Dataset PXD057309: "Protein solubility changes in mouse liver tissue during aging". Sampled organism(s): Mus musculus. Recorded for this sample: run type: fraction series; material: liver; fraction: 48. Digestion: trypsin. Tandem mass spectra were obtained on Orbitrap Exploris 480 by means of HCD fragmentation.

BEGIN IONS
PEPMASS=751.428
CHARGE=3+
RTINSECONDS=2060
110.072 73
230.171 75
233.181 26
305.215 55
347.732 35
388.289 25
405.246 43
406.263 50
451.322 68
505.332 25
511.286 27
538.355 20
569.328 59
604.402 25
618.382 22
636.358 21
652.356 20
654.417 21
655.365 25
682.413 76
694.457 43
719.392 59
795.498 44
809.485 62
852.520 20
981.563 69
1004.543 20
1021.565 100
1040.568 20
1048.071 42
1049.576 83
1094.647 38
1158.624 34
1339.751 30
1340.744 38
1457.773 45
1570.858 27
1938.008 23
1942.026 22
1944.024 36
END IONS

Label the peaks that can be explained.
y1 = 451.322 | y2 = 538.355 | y3 = 694.457 | y3++ = 347.732 | y4 = 809.485 | y4++ = 405.246 | y6 = 1021.565 | y6++ = 511.286 | y7 = 1158.624 | y8++ = 636.358 | y10 = 1457.773 | y11 = 1570.858 | b1 = 406.263 | b2 = 569.328 | b3 = 682.413 | b4 = 795.498 | b5 = 852.520 | b6 = 981.563 | b7 = 1094.647 | y6-NH3 = 1004.543 | a3 = 654.417 | H immonium = 110.072 | cleaved tag = 305.215

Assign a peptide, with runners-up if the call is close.
(+304.21)-TYIIGELHPDDRSK(+304.21)
Assignment confidence: high, 99%

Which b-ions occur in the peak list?
b1, b2, b3, b4, b5, b6 and b7.

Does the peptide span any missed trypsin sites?
It contains 1, located after R12.

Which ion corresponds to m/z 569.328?
m/z: 569.328 | Ion: b2 | Description: the first 2 residues (TY), charge 1+

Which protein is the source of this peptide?
Cytochrome b5 (Cyb5a, P56395), residues 78 to 91.